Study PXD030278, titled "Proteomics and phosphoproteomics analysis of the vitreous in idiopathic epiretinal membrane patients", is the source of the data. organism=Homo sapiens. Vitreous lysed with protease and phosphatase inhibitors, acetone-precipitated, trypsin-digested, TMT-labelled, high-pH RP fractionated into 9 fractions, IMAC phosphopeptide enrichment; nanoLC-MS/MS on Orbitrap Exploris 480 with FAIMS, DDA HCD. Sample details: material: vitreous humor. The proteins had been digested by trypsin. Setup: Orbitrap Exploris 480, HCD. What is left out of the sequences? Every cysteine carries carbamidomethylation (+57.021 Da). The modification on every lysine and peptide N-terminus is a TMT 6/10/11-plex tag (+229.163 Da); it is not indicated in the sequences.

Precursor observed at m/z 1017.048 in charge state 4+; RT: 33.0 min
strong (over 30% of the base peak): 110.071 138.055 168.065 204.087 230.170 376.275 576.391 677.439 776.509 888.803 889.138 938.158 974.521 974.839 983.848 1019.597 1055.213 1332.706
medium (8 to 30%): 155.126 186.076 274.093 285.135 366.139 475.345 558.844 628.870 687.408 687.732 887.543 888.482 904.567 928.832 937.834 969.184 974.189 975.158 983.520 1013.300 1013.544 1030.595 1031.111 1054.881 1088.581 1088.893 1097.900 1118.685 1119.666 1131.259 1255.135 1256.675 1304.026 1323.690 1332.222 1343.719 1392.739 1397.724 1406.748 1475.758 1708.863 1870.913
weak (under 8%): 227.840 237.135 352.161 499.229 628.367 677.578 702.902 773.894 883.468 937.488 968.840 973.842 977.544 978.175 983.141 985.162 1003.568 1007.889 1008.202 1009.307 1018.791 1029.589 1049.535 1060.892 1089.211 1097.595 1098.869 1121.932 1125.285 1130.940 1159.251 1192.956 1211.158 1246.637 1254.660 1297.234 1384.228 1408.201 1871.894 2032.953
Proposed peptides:
* GKWERPFEVKDTEEEDFHVDQVTTVK - 0.90
PTMs: only the fixed ones
Formula: C172[13C]16H290N40[15N]4O55
Intensity explained: 29%
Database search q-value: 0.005
Protein: Alpha-1-antitrypsin (SERPINA1, P01009)
Protein positions: 216-241
Measured neutral mass: 4064.163 Da
Residues whose order the peaks leave open: G1-R5, P6-D11, T12-D16, H18-V19
Labelled peaks: y1 +K (376.275), y2 +V (475.345), y3 +T (576.391), y4 +T (677.439), y5 +V (776.509), y6 +Q (904.567), y7 +D (1019.597), y9^2+ +HV (628.367), y21^2+ (1475.758), b11^2+ (1030.595), b11^3+ (687.408), b16^2+ (1332.222), b16^3+ (888.482), b17^3+ +F (937.488), y6-NH3 (887.543), b16-NH3^2+ (1323.690), internal-HVD (352.161), internal-DFHV (499.229), immonium H (110.071), cleaved tag (230.170)